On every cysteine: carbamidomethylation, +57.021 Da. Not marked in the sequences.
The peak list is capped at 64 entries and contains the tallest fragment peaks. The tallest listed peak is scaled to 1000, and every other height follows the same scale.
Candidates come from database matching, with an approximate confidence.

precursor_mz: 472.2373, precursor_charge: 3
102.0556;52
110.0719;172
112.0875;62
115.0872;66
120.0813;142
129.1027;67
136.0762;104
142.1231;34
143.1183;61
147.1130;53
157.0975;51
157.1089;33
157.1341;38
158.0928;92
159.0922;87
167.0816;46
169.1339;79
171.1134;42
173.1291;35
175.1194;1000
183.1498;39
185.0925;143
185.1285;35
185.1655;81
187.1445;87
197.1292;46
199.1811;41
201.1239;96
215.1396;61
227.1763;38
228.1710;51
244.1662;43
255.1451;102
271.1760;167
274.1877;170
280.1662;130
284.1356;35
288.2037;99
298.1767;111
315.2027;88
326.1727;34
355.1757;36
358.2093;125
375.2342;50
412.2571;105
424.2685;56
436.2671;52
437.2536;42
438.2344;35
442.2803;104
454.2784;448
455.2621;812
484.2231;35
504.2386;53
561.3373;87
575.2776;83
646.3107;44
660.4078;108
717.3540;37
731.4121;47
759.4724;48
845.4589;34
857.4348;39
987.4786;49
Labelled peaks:
175.1194  y1
274.1877  y2
504.2386  y4
575.2776  y5
646.3107  y6
717.3540  y7
215.1396  b2
157.1089  y1-H2O
158.0928  y1-NH3
197.1292  b2-H2O
187.1445  a2
355.1757  PWA internal
484.2231  PWAE internal
102.0556  immonium E
112.0875  immonium R-NH3
159.0922  immonium W
Rank 1: ITPWAEAAADDVR (confident, 99%)
Matched intensity: 30%; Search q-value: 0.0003; Protein match: Peptide chain release factor 1 (SRIMR7_36285, A0ABY3ZBE1); Precursor neutral mass: 1413.690 Da; Stretches of unproven order: I1-T2, P3-E6

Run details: In terms of species, the sample is from Streptomyces rimosus subsp. rimosus. Protein digestion was performed with trypsin. The instrument was Q Exactive HF. The peak lists were processed by MaxQuant, which moves fragments of known charge to their 1+ m/z.